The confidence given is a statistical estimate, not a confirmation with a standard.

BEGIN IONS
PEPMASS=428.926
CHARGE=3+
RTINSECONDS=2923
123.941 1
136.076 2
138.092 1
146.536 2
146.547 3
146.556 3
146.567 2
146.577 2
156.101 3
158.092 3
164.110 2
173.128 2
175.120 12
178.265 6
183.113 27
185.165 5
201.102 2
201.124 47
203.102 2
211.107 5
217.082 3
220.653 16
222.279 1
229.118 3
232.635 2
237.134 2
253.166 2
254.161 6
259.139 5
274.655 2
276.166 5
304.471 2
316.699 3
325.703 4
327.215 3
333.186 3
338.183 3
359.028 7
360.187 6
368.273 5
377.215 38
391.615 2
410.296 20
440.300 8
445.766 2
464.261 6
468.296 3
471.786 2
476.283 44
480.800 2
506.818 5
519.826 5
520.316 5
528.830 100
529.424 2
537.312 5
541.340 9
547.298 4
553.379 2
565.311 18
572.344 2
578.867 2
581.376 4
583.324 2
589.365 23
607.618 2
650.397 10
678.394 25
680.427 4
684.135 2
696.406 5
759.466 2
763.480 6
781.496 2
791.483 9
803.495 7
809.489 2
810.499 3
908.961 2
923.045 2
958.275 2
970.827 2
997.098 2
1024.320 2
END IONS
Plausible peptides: {"EVPRTIIVTTR": "99%"}
Modifications: none | Chemical formula: C56H101N17O17 | Explained intensity: 64% | Bonds covered: 8 of 10 | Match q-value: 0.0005 | Protein's organism: Homo sapiens | Measured neutral mass: 1283.756 Da
Peak assignments: 528.830 [y9(2+)], 201.124 [a2], 476.283 [y4], 377.215 [y3], 678.394 [b6-H2O], 589.365 [y5], 565.311 [b5-H2O], 175.120 [y1], 791.483 [b7-H2O], 803.495 [y7], 254.161 [int PR], 464.261 [b4-H2O], 360.187 [y3-NH3], 520.316 [y9-NH3(2+)], 259.139 [y2-NH3], 276.166 [y2], 519.826 [y9-H2O(2+)], 211.107 [b2-H2O], 696.406 [b6], 581.376 [int PRTII], 468.296 [int PRTI], 158.092 [y1-NH3], 229.118 [b2], 203.102 [int TT], 572.344 [y5-NH3], 583.324 [b5], 232.635 [b4-H2O(2+)], 471.786 [y8-NH3(2+)], 809.489 [b7], 781.496 [a7]

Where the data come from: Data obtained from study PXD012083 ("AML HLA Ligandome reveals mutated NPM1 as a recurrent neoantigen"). The biological source of the sample is Homo sapiens. Cell lysis, HLA class I capture with W6/32 or HLA-DR capture with L243 on Protein A Sepharose, acetic acid elution, MWCO filtration, C18 StageTip desalting; nanoLC-MS/MS on in-house C18 columns, Orbitrap Elite (patients) or Fusion Lumos (cell lines). Sample details: clinical group: acute myeloid leukemia; extract: HLA-bound peptides (immunoprecipitation). Digestion protocol: none (no protease). Precursor fragmentation: HCD.